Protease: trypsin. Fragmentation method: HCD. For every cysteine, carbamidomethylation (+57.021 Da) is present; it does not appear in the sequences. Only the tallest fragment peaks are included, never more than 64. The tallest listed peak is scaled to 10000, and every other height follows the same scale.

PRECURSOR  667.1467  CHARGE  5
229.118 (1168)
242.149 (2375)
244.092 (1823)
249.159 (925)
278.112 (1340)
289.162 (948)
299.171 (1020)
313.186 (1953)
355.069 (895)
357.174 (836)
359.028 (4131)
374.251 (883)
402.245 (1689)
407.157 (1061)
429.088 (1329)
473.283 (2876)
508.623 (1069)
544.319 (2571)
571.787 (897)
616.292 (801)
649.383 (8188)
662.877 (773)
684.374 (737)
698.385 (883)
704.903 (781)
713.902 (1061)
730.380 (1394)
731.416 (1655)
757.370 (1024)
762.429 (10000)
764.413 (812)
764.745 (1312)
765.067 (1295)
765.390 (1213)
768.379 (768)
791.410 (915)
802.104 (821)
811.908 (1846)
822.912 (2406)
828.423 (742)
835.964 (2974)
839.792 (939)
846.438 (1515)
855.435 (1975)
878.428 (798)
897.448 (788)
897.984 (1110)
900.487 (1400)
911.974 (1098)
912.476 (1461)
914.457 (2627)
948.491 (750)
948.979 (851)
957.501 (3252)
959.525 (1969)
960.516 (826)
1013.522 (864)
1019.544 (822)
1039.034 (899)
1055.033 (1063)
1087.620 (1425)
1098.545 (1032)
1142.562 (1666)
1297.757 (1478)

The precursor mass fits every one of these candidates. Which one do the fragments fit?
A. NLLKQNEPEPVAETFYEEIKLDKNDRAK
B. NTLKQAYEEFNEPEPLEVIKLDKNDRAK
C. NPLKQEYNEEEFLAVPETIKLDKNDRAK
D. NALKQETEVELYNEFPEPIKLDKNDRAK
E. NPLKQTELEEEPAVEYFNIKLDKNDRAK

Answer: D, NALKQETEVELYNEFPEPIKLDKNDRAK. b and y ions with a match: 7 for A, 7 for B, 7 for C, 22 for D and 7 for E.

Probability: 0.99
Assigned peaks: 374.251: y3, 731.416: y6, 846.438: y7, 959.525: y8, 1087.620: y9, 544.319: y9 2+, 1297.757: y11, 649.383: y11 2+, 713.902: y12 2+, 762.429: y13 2+, 508.623: y13 3+, 835.964: y14 2+, 900.487: y15 2+, 957.501: y16 2+, 1039.034: y17 2+, 299.171: b3, 684.374: b6, 914.457: b8, 1013.522: b9, 1142.562: b10, 571.787: b10 2+, 948.491: b24 3+, 828.423: y7-H2O, 704.903: y12-H2O 2+, 229.118: internal-EV, 244.092: internal-NE, 278.112: internal-YN, 407.157: internal-YNE